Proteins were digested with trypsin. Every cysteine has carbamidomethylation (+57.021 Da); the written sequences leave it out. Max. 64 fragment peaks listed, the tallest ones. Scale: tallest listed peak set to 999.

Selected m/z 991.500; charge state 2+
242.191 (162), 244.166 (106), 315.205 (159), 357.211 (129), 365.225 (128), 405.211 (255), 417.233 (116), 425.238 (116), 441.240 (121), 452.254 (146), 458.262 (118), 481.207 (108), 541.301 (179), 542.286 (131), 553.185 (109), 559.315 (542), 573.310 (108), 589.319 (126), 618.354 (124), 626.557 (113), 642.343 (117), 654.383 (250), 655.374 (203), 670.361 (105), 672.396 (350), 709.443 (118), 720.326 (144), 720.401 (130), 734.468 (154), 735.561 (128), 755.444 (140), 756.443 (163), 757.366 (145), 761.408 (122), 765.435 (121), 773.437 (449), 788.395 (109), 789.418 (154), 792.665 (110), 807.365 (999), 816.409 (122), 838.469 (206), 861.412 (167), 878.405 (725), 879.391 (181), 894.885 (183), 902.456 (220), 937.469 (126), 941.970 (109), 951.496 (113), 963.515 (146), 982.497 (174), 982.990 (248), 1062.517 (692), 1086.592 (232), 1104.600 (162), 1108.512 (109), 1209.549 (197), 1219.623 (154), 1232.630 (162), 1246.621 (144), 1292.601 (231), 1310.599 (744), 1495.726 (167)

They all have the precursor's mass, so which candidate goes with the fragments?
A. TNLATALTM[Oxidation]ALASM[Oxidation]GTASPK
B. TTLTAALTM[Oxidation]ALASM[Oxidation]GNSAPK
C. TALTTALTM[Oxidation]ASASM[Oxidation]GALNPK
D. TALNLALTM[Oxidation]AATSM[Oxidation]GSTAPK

B - TTLTAALTM[Oxidation]ALASM[Oxidation]GNSAPK. Totals of matched b and y ions: 1 for A, 14 for B, 7 for C and 2 for D.

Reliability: confident
Assignments:
mz,ion
244.17,y2
315.21,y3
573.31,y6
720.33,y7
807.37,y8
878.41,y9
1062.52,y11
1209.55,y12
1310.60,y13
417.23,b4
559.32,b6
672.40,b7
773.44,b8
1104.60,b11
1292.60,y13-H2O
541.30,b6-H2O
654.38,b7-H2O
755.44,b8-H2O
902.46,b9-H2O
1086.59,b11-H2O
982.50,precursor-H2O^2
982.99,precursor-NH3^2
357.21,internal LTAA